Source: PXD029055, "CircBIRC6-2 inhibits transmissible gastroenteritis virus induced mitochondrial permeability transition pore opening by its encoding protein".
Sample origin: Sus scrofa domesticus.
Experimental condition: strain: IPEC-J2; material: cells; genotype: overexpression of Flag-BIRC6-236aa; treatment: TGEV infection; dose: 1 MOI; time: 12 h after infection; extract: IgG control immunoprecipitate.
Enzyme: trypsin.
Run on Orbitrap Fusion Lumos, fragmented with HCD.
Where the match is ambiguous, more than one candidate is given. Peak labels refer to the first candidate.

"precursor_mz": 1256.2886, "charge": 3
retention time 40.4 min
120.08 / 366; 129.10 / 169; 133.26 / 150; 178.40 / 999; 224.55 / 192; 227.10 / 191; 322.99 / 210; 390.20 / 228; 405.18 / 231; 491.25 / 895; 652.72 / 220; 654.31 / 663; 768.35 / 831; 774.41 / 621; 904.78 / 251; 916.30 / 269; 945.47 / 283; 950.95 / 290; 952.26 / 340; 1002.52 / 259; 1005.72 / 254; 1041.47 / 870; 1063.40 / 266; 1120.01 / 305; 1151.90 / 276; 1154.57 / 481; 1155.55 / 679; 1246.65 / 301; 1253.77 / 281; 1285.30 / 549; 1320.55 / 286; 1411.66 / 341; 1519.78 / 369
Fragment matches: 390.20 y3, 491.25 y4, 654.31 y5, 768.35 y6, 1041.47 y8, 1154.57 y9, 1411.66 y11, 774.41 b8, 1002.52 b10, 1519.78 b15, 129.10 y1-H2O, 405.18 internal-FEQ, 120.08 immonium F
Potential peptides:
  QGASFLGILDIAGFEIFEVNSFEQLC(cam)INYTNEK (confidence 85%)
PTMs: carbamidomethylation on C26; Molecular formula: C171H256N40O54S; Theoretical neutral mass: 3765.8236 Da; Bond coverage: 10 of 32; Measured neutral mass: 3765.844 Da; Residues the ladder does not order: Q1-I8, L9-D10, I11-E15, I16-F22, E23-Q24, C26-I27, N31-K33